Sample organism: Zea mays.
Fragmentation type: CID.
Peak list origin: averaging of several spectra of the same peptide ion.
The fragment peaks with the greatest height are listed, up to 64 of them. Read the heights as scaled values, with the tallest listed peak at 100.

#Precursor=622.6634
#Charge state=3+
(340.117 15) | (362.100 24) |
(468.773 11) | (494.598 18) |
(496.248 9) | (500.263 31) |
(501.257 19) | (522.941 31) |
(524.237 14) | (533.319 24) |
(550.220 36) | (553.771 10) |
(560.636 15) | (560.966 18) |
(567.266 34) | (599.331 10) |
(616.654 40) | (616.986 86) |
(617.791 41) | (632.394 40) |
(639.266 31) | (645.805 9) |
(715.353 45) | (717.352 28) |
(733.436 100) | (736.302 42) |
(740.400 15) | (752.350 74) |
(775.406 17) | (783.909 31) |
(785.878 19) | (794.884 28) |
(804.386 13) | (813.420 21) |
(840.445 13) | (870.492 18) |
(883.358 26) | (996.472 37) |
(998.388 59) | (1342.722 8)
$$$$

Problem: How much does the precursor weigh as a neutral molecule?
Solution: Take the m/z, subtract 1.00728, multiply what remains by 3, and you get 1864.968 Da.

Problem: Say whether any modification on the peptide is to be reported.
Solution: The answer is no.

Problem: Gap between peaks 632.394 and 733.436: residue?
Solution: Spacing 101.042 -> threonine (T), residue mass 101.048.

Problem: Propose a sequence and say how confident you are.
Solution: GEISHDIPFHTVVSSLK
Confidence: 99%

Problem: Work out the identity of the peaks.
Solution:
| m/z | ion |
|---|---|
| 733.436 | y7 |
| 616.986 | precursor-NH3+++ |
| 752.350 | b7 |
| 617.791 | b11++ |
| 632.394 | y6 |
| 616.654 | precursor-H2O+++ |
| 996.472 | b9 |
| 567.266 | b10++ |
| 639.266 | b6 |
| 522.941 | y14+++ |
| 783.909 | y14++ |
| 794.884 | b15-H2O++ |
| 533.319 | y5 |
| 870.492 | y8 |
| 560.966 | y15+++ M+1 |
| 775.406 | y14-NH3++ |
| 740.400 | y13++ |
| 340.117 | int SHD |
| 560.636 | y15+++ |
| 524.237 | b5 |
| 840.445 | y15++ |
| 496.248 | a5 |
| 1342.722 | y12 |